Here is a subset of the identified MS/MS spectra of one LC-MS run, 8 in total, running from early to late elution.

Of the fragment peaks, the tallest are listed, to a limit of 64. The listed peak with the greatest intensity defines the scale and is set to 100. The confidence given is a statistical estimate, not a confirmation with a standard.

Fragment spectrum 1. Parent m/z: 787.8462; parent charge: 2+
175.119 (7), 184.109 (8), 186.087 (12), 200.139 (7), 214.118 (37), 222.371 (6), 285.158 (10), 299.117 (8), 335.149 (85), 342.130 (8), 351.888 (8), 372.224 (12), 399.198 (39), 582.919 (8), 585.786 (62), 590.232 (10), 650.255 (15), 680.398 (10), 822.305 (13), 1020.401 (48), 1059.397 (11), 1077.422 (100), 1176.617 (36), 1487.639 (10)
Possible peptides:
1. VNANVGPTGDEADC[Carbamidomethyl]R (confidence 99%)
Cleavages seen: 9 of 14
Source protein: ferroxidase (f5, A0A1S3NXF1)
Marked peaks:
mz,ion
175.119,y1
186.087,internal NA
214.118,b2
285.158,b3
335.149,y2
399.198,b4
650.255,y5
822.305,y7
1020.401,y9
1077.422,y10

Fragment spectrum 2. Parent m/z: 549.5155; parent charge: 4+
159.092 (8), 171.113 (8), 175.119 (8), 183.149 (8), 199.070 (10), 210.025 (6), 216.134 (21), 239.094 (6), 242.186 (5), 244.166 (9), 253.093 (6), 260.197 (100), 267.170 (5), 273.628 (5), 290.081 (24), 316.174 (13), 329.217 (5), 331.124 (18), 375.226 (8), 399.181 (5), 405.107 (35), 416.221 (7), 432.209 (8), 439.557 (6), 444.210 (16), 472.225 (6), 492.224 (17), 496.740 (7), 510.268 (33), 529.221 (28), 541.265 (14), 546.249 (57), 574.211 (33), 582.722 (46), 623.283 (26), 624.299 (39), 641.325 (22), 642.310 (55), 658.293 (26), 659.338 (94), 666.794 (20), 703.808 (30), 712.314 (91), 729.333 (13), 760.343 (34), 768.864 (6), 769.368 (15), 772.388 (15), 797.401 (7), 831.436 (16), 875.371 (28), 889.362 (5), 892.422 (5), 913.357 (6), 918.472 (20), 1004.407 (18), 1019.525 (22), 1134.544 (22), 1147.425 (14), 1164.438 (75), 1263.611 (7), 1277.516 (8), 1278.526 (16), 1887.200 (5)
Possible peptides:
1. SKTDNLIC[Carbamidomethyl]EDTSYRHDIK (confidence 99%)
Cleavages seen: 13 of 17
Source protein: Apolipoprotein B-100 (apoba, A0A1S3SQ44)
Marked peaks:
mz,ion
159.092,b3++
216.134,b2
242.186,y2-H2O
253.093,internal HD
260.197,y2
273.628,b5++
290.081,internal C[Carbamidomethyl]E
331.124,internal TDN
375.226,y3
405.107,internal C[Carbamidomethyl]ED
416.221,y6++
432.209,b4
444.210,internal TDNL
510.268,y8++
529.221,b5-NH3
546.249,b5
641.325,b6-H2O
642.310,b6-NH3
659.338,b6
703.808,y11-NH3++
712.314,y11++
760.343,y12-NH3++
768.864,y12++
831.436,y6
918.472,y7
1019.525,y8
1134.544,y9
1263.611,y10

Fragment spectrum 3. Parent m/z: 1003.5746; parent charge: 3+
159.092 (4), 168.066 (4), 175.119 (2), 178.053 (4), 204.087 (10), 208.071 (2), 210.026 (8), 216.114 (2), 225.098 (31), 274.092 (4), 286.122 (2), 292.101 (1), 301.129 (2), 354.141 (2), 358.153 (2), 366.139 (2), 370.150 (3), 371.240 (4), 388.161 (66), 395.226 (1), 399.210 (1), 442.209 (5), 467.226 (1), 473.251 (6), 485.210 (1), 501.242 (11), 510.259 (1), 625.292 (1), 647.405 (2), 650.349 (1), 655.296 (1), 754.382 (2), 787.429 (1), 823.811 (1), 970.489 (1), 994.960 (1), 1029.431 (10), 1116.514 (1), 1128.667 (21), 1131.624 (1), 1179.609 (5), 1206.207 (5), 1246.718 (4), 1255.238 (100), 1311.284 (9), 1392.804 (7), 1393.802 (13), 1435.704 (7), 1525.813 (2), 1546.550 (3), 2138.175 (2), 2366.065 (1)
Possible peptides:
1. SHYIPGVPLTVVVVVRLPNGSPAVGEPVR (confidence 90%)
Cleavages seen: 8 of 28
Source protein: Complement C4 (LOC106573398, A0ABM3EVL7)
Marked peaks:
mz,ion
175.119,y1
225.098,b2
301.129,internal HY
370.150,b3-H2O
371.240,y3
388.161,b3
473.251,a4
501.242,b4
754.382,b7
1179.609,y12
1206.207,y24++
1246.718,b25-NH3++
1311.284,y26++
1392.804,y27++

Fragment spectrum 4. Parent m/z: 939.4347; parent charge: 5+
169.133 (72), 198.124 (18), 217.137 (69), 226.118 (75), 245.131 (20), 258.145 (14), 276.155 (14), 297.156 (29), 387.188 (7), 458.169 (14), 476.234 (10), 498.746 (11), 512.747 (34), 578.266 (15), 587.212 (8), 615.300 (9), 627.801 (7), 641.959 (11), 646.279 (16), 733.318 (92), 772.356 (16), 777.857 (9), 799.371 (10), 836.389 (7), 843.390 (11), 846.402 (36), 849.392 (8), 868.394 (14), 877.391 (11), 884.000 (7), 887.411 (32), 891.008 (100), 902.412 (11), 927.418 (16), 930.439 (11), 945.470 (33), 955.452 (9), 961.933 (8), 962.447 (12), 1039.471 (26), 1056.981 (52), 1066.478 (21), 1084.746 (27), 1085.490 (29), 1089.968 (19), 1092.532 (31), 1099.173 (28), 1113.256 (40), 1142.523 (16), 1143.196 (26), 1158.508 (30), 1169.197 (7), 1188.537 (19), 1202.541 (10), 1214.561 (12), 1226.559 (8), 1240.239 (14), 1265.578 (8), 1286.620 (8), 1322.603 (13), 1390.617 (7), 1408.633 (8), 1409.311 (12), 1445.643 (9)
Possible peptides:
1. IMPQASFDQLHMVSETVHDVLHAC[Carbamidomethyl]C[Carbamidomethyl]KDEQGHFVLPC[Carbamidomethyl]AEEK (confidence 90%)
Cleavages seen: 12 of 39
Source protein: Albumin 1 (alb1, P21848)
Marked peaks:
mz,ion
217.137,a2
245.131,b2
258.145,y2-H2O
276.155,y2
297.156,internal PQA
387.188,y3-H2O
458.169,internal PC[Carbamidomethyl]AE
476.234,y4
587.212,internal PC[Carbamidomethyl]AEE
615.300,y10++
646.279,internal PQASFD
733.318,y6
772.356,y13++
846.402,y7
849.392,b15-NH3++
945.470,y8
1092.532,y9
1142.523,y29+++
1286.620,y11
1408.633,y36+++
1445.643,b25-NH3++

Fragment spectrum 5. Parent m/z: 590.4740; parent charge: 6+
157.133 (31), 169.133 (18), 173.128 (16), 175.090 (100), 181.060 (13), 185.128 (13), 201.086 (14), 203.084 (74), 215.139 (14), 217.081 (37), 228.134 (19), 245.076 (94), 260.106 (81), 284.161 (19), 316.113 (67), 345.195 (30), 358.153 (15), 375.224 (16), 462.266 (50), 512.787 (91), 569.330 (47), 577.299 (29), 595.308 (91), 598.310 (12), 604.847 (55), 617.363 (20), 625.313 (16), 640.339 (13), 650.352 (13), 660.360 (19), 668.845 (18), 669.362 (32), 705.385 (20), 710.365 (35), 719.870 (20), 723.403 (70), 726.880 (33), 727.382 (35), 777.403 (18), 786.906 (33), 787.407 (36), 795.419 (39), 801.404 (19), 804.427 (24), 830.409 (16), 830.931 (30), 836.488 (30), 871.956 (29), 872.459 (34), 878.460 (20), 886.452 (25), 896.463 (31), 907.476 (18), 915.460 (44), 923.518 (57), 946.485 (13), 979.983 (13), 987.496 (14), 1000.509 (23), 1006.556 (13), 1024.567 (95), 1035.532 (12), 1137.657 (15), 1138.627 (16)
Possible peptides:
1. MAGLGLYGHYVRPHVGTYLDEAITSIKGYLDK (confidence 90%)
Cleavages seen: 12 of 31
Source protein: Apolipoprotein A-II (LOC106605687, A0A1S3RYP1)
Marked peaks:
mz,ion
157.133,internal AI-CO
175.090,a2
185.128,internal AI
201.086,internal EA
203.084,b2
215.139,internal IT
217.081,internal DE-CO
228.134,internal GLG
245.076,internal DE
260.106,b3
316.113,internal DEA
358.153,internal YGH
375.224,y3
462.266,y8++
512.787,y9++
569.330,y10++
577.299,y5-H2O
595.308,y5
604.847,y11++
660.360,y12-H2O++
669.362,y12++
705.385,y6-H2O
723.403,y6
726.880,y13++
727.382,y13++ iso1
836.488,y7
896.463,b17-H2O++
923.518,y8
1006.556,y9-H2O
1024.567,y9
1137.657,y10

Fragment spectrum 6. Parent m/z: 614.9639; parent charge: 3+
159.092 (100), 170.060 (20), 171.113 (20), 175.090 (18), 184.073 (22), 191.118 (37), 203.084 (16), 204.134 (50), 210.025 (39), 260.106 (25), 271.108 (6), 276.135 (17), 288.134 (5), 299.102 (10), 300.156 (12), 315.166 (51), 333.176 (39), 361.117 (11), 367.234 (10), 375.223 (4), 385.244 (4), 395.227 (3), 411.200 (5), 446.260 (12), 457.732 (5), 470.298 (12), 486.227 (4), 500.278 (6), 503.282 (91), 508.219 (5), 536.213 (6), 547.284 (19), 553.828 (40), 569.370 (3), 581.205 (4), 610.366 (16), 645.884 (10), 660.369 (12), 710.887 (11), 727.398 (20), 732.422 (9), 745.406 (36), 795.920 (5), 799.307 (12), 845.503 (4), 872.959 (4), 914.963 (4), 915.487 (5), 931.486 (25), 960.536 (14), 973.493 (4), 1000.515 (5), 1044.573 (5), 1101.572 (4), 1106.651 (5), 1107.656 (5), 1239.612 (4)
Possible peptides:
1. AFGYNMDIWEIGIEGK (confidence 99%)
Cleavages seen: 8 of 15
Source protein: Apolipoprotein B-100 (LOC106571178, A0A1S3M854)
Marked peaks:
mz,ion
159.092,imm(W)
171.113,internal IG
191.118,a2
204.134,y2
276.135,b3
300.156,internal EIG
315.166,y3-H2O
333.176,y3
361.117,internal NMD
446.260,y4
457.732,y8-NH3++
503.282,y5
536.213,b5-NH3
727.398,y7-H2O
745.406,y7
799.307,b7
931.486,y8
1044.573,y9

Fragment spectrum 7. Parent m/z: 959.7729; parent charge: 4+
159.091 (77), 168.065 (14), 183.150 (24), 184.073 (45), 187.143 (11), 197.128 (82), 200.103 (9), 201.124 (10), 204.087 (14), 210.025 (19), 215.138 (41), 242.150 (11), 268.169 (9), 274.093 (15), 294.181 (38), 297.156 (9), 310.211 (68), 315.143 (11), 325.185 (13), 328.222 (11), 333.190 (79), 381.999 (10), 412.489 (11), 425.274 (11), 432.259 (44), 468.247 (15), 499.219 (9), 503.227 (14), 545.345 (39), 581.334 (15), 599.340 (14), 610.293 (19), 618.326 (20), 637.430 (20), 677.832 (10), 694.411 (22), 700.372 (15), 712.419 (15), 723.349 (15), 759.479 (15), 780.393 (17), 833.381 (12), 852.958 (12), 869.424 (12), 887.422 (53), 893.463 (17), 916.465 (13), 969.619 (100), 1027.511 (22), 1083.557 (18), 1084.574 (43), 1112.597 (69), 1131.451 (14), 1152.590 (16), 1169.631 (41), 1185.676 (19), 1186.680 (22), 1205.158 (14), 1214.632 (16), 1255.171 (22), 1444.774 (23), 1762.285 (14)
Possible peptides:
1. ITLPSSITSWQITAIGLSNTHGIC[Carbamidomethyl]VSEPLTLIVWK (confidence 90%)
Cleavages seen: 16 of 34
Source protein: Complement C3 isoform X1 (LOC106564830, A0A1S3L7F1)
Marked peaks:
mz,ion
159.091,imm(W)
187.143,a2
197.128,b2-H2O
201.124,internal SI
215.138,b2
242.150,internal QI
310.211,b3-H2O
315.143,internal WQ
328.222,b3
333.190,y2
425.274,b4
432.259,y3
545.345,y4
581.334,b6-H2O
599.340,b6
618.326,y16+++
637.430,internal PLTLIV
694.411,b7-H2O
712.419,b7
759.479,y6
969.619,y8
1112.597,y20++
1185.676,y10
1186.680,y10 iso1
1214.632,b11
1255.171,y23++
1444.774,y12

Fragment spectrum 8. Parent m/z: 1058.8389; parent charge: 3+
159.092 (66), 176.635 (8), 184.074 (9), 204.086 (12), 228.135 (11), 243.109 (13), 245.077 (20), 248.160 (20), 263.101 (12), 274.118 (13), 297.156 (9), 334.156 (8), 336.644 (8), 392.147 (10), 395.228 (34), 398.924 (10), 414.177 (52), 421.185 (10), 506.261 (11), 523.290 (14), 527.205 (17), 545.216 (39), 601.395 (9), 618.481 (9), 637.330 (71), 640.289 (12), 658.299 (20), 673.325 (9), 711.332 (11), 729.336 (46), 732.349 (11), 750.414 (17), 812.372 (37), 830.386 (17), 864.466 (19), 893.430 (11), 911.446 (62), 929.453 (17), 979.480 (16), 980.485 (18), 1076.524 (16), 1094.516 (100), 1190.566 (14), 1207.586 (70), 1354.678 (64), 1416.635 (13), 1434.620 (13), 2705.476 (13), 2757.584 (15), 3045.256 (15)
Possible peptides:
1. EFHMLATVFDENLSWFLDDNINQFTK (confidence 99%)
Cleavages seen: 18 of 25
Source protein: ferroxidase (cp, A0A1S3KL83)
Marked peaks:
mz,ion
159.092,imm(W)
228.135,internal NL
243.109,internal NQ
245.077,internal DE
248.160,y2
263.101,internal FD
274.118,internal SW
334.156,internal WF
392.147,internal FDE
395.228,y3
414.177,b3
421.185,internal SWF
506.261,y4-NH3
523.290,y4
527.205,b4-H2O
545.216,b4
637.330,y5
640.289,b5-H2O
658.299,b5
711.332,b6-H2O
729.336,b6
750.414,y6
812.372,b7-H2O
830.386,b7
864.466,y7
911.446,b8-H2O
929.453,b8
979.480,y8
980.485,y8 iso1
1076.524,b9
1094.516,y9
1190.566,y10-NH3
1207.586,y10
1354.678,y11
1416.635,b12-H2O
1434.620,b12

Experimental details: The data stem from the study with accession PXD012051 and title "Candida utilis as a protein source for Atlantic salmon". organism=Salmo salar. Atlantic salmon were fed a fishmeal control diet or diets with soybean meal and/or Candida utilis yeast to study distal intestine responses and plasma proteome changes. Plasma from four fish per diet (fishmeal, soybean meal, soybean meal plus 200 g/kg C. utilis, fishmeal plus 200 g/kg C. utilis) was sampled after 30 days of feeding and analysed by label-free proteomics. Sample conditions: material: blood plasma. Proteolytic enzyme: trypsin. Spectra were acquired on Q Exactive.